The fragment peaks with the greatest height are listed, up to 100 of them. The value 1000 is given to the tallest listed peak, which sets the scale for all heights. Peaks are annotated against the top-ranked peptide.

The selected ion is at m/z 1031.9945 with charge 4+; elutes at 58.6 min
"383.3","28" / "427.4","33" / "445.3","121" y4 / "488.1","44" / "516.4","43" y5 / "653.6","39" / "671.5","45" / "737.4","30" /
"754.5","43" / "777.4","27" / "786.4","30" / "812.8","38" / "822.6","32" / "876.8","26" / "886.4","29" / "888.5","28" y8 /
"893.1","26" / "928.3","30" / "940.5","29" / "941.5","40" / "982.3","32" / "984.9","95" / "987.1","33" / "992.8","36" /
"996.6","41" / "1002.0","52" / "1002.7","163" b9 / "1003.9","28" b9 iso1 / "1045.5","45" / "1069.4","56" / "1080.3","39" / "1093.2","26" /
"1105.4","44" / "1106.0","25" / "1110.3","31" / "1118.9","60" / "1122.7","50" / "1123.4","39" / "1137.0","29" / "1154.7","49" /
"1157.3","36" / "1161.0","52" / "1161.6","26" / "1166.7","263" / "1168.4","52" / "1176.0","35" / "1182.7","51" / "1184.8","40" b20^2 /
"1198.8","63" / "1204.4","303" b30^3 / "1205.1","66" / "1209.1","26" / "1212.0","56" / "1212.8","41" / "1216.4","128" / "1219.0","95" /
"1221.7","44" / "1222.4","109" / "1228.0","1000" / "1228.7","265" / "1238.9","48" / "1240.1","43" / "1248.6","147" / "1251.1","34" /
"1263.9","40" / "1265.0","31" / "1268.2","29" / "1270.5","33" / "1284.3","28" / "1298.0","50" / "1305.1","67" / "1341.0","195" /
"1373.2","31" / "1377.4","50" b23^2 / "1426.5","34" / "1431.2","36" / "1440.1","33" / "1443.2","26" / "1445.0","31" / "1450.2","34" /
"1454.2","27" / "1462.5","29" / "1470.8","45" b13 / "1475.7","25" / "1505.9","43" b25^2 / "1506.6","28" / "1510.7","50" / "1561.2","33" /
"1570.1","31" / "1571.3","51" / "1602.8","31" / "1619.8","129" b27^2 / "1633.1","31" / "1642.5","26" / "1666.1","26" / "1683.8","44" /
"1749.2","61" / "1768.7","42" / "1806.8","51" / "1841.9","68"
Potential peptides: {"ESQDKTLSLPELEQQQEQQQEQQQEQVQMLAPLES": "90%"}
PTMs: none
Elemental formula: C171H278N48O68S
Theoretical neutral mass: 4123.9492 Da
Precursor mass error: -0.1 ppm
Matched intensity: 16%
Bonds covered: 8 of 34
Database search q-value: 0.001
From protein: Apolipoprotein A-IV (APOA4, P06727)
Position in protein: 362-396
Neutral mass: 4123.949 Da
Order not fixed by the main ion series: E1-L9, P10-E13, Q14-Q20, E21-Q23, Q24-E25, Q26-V27, Q28-L30, P32-S35

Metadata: The sample was prepared from Homo sapiens. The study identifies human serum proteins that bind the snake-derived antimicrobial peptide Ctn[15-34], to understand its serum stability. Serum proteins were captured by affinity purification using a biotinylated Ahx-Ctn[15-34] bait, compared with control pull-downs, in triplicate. Sample conditions: material: serum; extract: affinity purification. Digested with trypsin. The spectra come from LTQ Orbitrap Velos, and fragmentation was by CID. Low-resolution MS/MS; allow 0.5 m/z on fragment masses.